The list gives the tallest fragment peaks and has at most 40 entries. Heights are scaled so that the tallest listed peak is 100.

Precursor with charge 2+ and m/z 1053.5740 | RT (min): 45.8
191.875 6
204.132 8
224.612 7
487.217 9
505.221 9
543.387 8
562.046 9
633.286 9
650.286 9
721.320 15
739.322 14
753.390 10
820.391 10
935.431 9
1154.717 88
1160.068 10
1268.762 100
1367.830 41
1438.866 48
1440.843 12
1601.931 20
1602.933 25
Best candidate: SSTQTYAVNPTATLQLLLGK (prob. 0.90)
Chemical formula: C93H156N24O31
Share of listed intensity explained: 83%
Backbone bonds with an ion: 7 of 19
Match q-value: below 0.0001
From protein: Lipoprotein LprG (FEAC_11590, A0A0D8FUR9)
Taxon: Ferrimicrobium acidiphilum
Precursor neutral mass: 2105.133 Da
Cleavage: one end was not made by the enzyme
Peak annotations: 204.132 y2, 487.217 b5-H2O, 505.221 b5, 543.387 y5, 721.320 b7-H2O, 739.322 b7, 820.391 b8-H2O, 1154.717 y11, 1268.762 y12, 1367.830 y13, 1438.866 y14, 1601.931 y15, 1602.933 y15 M+1

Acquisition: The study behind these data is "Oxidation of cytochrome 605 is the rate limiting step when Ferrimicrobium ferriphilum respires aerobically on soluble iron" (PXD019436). The sample is from Ferrimicrobium acidiphilum DSM 19497. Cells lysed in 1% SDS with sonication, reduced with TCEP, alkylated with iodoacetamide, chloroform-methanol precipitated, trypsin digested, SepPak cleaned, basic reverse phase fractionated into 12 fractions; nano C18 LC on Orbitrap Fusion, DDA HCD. Recorded for this sample: strain: DSM 19497; material: cells. The enzyme used for digestion was trypsin. Mass spectrometer: Orbitrap Fusion. Fragmentation method: HCD.